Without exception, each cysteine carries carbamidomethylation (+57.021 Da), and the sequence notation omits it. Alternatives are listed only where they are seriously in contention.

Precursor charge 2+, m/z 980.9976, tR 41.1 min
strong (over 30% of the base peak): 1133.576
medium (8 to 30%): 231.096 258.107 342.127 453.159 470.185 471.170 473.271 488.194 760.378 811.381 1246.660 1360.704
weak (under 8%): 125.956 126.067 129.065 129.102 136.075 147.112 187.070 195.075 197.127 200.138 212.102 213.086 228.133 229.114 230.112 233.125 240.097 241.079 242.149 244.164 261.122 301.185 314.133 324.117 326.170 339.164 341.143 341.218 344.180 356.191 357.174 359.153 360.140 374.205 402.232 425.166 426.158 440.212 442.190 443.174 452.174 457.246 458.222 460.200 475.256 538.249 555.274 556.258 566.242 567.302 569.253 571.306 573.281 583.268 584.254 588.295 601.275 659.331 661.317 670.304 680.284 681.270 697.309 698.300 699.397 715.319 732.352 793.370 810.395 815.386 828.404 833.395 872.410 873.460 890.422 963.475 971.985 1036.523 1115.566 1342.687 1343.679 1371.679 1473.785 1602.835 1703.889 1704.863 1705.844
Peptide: QETEINLPYITADATGPK
Probability: 0.99
Modifications: none | Explained intensity: 82% | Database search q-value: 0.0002 | Precursor neutral mass: 1959.981 Da | Residues whose order the peaks leave open: Q1-E2
Fragment annotation: y11+ 1133.576 | y13+ 1360.704 | y12+ 1246.660 | y8+ 760.378 | b2+ 258.107 | b4-NH3+ 471.170 | b7-NH3+ 811.381 | b4-H2O+ 470.185 | y5+ 473.271 | b4+ 488.194 | b3-NH3+ 342.127 | internal-ET 231.096 | y9+ 873.460 | y14+ 1473.785 | b6-H2O+ 697.309 | y4+ 402.232 | internal-ET-H2O 213.086 | a2+ 230.112 | b3+ 359.153 | b7-H2O+ 810.395 | y10+ 1036.523 | y3+ 301.185 | parent-H2O++ 971.985 | y7+ 659.331 | b3-H2O+ 341.143 | y6+ 588.295 | b6-NH3+ 698.300 | b2-H2O+ 240.097 | internal-IN 228.133 | y11-H2O+ 1115.566 | b5-NH3+ 584.254 | y2+ 244.164 | b5-H2O+ 583.268 | b5+ 601.275 | b6+ 715.319 | b2-NH3+ 241.079 | internal-TEIN 458.222 | y16+ 1703.889 | y13-NH3+ 1343.679 | internal-TEI 344.180 | internal-PYITAD 661.317 | internal-PY 261.122 | internal-LPY 374.205 | y15+ 1602.835 | y1-H2O+ 129.102 | b7+ 828.404 | a5+ 573.281 | y1+ 147.112 | internal-EIN 357.174 | internal-IN-CO 200.138 | internal-ETE 360.140 | internal-EIN-H2O 339.164 | immonium Y 136.075 | internal-AD 187.070 | internal-PY-CO 233.125 | y13-H2O+ 1342.687 | internal-TEI-H2O 326.170 | internal-INL 341.218 | a4+ 460.200

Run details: Sample details: organism: human gut metagenome; material: feces (ex vivo cultured gut microbiota). The proteins had been digested by trypsin. Acquisition details: instrument Orbitrap Exploris 480, fragmentation HCD.